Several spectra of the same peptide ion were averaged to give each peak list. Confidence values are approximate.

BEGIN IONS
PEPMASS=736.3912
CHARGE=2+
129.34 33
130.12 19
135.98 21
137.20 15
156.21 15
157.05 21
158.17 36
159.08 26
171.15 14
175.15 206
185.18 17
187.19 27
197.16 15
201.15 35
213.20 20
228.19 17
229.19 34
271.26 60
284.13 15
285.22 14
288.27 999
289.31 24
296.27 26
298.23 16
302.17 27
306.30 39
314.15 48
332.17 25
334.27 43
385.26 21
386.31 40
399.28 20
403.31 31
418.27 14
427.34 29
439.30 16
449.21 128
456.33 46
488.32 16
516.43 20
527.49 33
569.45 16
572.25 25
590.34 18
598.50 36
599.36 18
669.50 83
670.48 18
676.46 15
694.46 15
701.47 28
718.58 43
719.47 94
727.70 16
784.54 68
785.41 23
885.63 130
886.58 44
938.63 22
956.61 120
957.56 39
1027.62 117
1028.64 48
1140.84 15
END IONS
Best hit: ETTLAATDAAAPALR, very strong, 99%
Modified residues: none
Chemical formula: C62H106N18O23
Backbone bonds with an ion: 11 of 14
Residues whose order the peaks leave open: E1-T3, P12-A13
Fragment matches: 175.15 (y1), 288.27 (y2), 456.33 (y4), 527.49 (y5), 598.50 (y6), 669.50 (y7), 784.54 (y8), 885.63 (y9), 956.61 (y10), 1027.62 (y11), 332.17 (b3), 158.17 (y1-NH3), 271.26 (y2-NH3), 938.63 (y10-H2O), 213.20 (b2-H2O), 314.15 (b3-H2O), 427.34 (b4-H2O), 599.36 (y6 iso1), 886.58 (y9 iso1), 957.56 (y10 iso1), 1028.64 (y11 iso1)

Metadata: Sample organism: Zea mays. The fragments were produced by HCD. MS2 resolution: low (0.5 m/z tolerance).